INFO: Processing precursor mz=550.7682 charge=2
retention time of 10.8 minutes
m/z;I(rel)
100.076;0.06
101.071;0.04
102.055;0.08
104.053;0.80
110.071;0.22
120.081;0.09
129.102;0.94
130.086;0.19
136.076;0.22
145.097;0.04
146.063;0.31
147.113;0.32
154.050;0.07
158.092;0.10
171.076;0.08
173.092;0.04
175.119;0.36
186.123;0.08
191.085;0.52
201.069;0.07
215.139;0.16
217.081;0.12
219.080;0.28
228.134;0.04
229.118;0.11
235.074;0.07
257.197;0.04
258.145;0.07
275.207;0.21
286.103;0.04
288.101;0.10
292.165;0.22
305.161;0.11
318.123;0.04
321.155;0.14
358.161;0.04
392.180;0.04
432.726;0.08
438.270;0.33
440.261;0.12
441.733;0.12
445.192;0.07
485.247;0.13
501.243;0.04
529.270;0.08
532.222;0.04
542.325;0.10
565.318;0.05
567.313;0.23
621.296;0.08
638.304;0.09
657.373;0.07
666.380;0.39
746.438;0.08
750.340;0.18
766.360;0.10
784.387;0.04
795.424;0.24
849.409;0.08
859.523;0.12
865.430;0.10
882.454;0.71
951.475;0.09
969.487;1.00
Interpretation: MSSEVEYKK
ID confidence: firm
Next best: none found
Mods: none; Molecular formula: C47H77N11O17S; Precursor mass error: -0.1 ppm; Explained intensity: 70%; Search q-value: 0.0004; From protein: Nebulin-related-anchoring protein (NRAP, Q86VF7); Location: 611-619
Peak annotations: 147.113 is y1; 275.207 is y2; 438.270 is y3; 567.313 is y4; 666.380 is y5; 795.424 is y6; 882.454 is y7; 441.733 is y7²⁺; 969.487 is y8; 485.247 is y8²⁺; 219.080 is b2; 129.102 is y1-H2O; 130.086 is y1-NH3; 257.197 is y2-H2O; 865.430 is y7-NH3; 432.726 is y7-H2O²⁺; 951.475 is y8-H2O; 201.069 is b2-H2O; 288.101 is b3-H2O; 191.085 is a2; 217.081 is SE internal; 229.118 is EV internal; 292.165 is YK internal; 358.161 is EVE internal; 392.180 is VEY internal; 445.192 is SEVE internal; 102.055 is immonium E; 104.053 is immonium M; 136.076 is immonium Y

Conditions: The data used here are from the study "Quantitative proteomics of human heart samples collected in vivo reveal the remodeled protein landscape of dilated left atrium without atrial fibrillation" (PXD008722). Sample origin: Homo sapiens. Sample conditions: material: right atrium biopsy; clinical group: mitral valve regurgitation; fraction: 12. Digested with trypsin. For these measurements the instrument was Q Exactive and fragmentation was done by HCD.